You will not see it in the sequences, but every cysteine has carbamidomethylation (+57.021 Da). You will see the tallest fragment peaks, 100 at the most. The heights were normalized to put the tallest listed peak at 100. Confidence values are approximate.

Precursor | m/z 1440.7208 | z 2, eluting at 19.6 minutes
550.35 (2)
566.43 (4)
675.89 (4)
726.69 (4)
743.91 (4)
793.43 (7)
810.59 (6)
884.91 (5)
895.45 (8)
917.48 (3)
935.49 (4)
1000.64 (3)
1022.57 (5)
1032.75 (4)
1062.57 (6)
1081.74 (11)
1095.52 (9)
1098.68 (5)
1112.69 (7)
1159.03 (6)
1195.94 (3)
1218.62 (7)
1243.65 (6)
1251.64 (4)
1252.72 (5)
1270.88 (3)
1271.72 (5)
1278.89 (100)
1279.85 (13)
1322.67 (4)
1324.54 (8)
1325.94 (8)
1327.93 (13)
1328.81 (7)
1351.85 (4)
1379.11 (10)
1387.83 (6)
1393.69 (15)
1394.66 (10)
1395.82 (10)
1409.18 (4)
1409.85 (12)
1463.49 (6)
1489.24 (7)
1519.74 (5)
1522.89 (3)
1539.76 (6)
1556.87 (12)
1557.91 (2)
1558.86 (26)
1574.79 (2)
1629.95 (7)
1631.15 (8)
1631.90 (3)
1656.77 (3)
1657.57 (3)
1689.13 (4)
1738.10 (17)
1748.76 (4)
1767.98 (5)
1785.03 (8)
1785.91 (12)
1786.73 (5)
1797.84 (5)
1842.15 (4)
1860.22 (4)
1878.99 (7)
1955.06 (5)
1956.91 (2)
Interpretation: ILVPM[Oxidation]INEGIEVYAAGTASAADIDTAMK - 90%
Molecular formula: C125H206N30O43S2; Calculated monoisotopic mass: 2879.4296 Da; Mass error: -0.9 ppm; Explained intensity: 27%; Bonds covered: 10 of 27; Protein: 3-hydroxybutyryl-CoA dehydrogenase (B2M23_01185, A0AAC9QR95); Position in protein: 187-214; Taxon: Eubacterium limosum; Neutral mass: 2879.427 Da; Order taken from the database: V3-E8, G9-I10, E11-V12, G16-A18, D22-K28
What each peak is:
m/z 793.43: y7+
m/z 917.48: y9-H2O+
m/z 935.49: y9+
m/z 1022.57: y10+
m/z 1251.64: y13+
m/z 1322.67: y14+
m/z 1327.93: y26++
m/z 1393.69: y15+
m/z 1394.66: y15+ M+1
m/z 1539.76: y16-NH3+
m/z 1556.87: y16+
m/z 1557.91: y16+ M+1
m/z 1558.86: b14+
m/z 1629.95: b15+
m/z 1631.15: b15+ M+1
m/z 1767.98: y18-NH3+
m/z 1785.03: y18+
m/z 1955.06: y20+

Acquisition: The sample material stems from Eubacterium limosum. The peptides result from digestion with trypsin. Spectra from Orbitrap Fusion. Fragment m/z values are accurate only to about 0.5.